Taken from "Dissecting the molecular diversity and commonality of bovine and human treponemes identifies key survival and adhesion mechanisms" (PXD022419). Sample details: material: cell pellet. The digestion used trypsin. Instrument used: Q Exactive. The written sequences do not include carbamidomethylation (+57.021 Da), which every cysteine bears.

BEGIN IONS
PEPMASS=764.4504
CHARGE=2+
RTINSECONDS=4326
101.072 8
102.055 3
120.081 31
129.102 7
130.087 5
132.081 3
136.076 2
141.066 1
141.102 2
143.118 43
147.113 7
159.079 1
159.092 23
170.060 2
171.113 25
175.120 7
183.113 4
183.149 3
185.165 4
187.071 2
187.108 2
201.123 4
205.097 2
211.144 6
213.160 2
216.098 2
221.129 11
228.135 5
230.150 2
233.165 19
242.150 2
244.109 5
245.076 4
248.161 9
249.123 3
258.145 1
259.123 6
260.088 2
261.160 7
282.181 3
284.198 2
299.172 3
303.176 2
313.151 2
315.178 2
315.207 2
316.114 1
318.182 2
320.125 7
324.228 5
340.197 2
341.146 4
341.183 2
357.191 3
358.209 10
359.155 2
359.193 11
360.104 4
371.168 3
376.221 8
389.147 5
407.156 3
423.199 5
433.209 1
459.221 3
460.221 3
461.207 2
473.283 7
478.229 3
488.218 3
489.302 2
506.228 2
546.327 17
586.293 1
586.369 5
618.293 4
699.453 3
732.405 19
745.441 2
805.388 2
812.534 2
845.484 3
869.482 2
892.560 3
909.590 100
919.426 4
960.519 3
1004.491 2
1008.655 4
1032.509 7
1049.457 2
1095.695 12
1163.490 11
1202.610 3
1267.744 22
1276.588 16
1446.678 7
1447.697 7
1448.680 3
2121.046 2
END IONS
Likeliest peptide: IFGDSVPLLIGIQR (prob. 99%)
Mods: none | Calculated mass: 1526.8821 Da | Explained intensity: 39% | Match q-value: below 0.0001 | Protein match: SSD domain-containing protein (HMPREF9195_00401, A0AA87NNA2)
Annotated peaks: 101.07: imm Q; 120.08: imm F; 175.12: y1; 233.17: a2; 260.09: int. GDS; 261.16: b2; 299.17: int. GIQ; 303.18: y2; 318.18: b3; 320.13: int. FGD; 324.23: int. PLL; 359.16: int. GDSV; 407.16: int. FGDS; 433.21: b4; 473.28: y4; 586.37: y5; 699.45: y6; 812.53: y7; 892.56: y8-17; 909.59: y8; 1008.66: y9; 1095.70: y10; 1267.74: y12
Likely co-fragmented peptide: AVLNTVRDFADEDIWGIQTK, charge 3, m/z 764.40; its peaks: 147.11: y1; 171.11: b2; 248.16: y2; 284.20: b3; 376.22: y3; 489.30: y4; 546.33: y5; 732.41: y6; 845.48: y7; 869.48: b8; 960.52: y8